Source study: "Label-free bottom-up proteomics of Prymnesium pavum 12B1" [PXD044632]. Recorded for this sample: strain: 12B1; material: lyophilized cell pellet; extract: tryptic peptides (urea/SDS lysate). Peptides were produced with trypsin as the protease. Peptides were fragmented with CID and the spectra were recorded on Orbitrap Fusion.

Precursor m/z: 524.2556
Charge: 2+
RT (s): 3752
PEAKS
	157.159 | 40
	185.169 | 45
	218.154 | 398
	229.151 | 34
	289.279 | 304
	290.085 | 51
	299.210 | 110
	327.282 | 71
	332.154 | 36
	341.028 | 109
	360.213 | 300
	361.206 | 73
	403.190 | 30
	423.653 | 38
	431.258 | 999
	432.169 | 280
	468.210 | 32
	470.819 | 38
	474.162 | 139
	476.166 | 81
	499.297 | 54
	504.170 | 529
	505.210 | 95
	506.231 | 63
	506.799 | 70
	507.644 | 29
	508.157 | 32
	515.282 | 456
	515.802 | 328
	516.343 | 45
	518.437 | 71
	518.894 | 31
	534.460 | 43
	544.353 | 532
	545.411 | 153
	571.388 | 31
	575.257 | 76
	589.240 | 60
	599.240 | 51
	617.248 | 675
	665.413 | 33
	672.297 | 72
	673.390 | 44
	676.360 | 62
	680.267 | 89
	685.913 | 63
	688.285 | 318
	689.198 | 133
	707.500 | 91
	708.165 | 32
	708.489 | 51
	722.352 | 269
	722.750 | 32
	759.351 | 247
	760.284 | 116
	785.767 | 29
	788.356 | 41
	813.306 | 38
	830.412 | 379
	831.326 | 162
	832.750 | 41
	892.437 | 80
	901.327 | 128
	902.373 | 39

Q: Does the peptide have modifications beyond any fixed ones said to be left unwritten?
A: Yes, report cyclisation to pyroglutamate on the N-terminus.

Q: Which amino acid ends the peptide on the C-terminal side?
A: It is lysine (K).

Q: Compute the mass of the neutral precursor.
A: 1046.497 Da, calculated as (m/z − 1.00728) × 2.

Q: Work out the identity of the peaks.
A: {"431.258": "y5", "617.248": "b6", "544.353": "y6", "504.170": "b5", "218.154": "y2", "688.285": "b7", "360.213": "y4", "759.351": "b8", "599.240": "b6-H2O", "813.306": "b9-NH3", "403.190": "y8-NH3^2"}

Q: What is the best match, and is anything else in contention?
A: [Gln->pyro-Glu]-QGGDYIAAAAK (95%)

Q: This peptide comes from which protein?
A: Uncharacterized protein (AB1Y20_011558, A0AB34IJH0), residues 587 to 597.

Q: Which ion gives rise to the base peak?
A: Identity of m/z 431.258: y5 - the last 5 residues (AAAAK), charge 1+.

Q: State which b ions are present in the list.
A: b5, b6, b7 and b8.

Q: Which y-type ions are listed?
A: y2, y4, y5 and y6.